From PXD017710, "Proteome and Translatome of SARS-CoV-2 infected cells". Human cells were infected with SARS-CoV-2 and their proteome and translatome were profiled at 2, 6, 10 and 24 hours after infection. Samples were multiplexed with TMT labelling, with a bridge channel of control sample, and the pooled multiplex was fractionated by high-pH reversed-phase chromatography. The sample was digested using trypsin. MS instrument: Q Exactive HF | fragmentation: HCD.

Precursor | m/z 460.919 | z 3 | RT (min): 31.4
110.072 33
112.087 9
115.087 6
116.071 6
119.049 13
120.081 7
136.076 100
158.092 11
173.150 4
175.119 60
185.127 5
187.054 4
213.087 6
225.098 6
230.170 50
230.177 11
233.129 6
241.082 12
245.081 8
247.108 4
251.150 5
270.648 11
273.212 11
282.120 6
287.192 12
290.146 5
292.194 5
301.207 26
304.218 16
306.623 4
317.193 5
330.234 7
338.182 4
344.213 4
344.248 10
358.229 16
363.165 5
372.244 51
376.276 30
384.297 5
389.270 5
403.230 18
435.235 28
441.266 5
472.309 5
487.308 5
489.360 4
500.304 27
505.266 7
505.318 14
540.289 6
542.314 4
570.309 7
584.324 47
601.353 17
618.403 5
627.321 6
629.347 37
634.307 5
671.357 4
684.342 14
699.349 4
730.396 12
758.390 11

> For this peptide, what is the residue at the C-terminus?
R (arginine).

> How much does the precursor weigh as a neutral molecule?
A neutral mass of 1379.735 Da follows from (m/z − 1.00728) × 3.

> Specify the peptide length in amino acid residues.
Peptide length = 11 residues.

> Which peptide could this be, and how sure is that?
[TMT6plex]-AAPDLGSHLDR
Estimated probability: 99%

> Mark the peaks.
imm. H	110.072
imm. R-NH3	112.087
y1-NH3	158.092
y1	175.119
tag ion	230.170
y4²⁺	270.648
a1	273.212
int(GSH)	282.120
y2	290.146
b1	301.207
int(SHL)	338.182
a2	344.248
b2	372.244
y3	403.230
y4	540.289
b4	584.324
y5	627.321
y6	684.342

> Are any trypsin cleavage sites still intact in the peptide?
None were missed.

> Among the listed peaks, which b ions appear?
b1, b2 and b4.

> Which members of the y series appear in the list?
y1, y2, y3, y4, y5 and y6.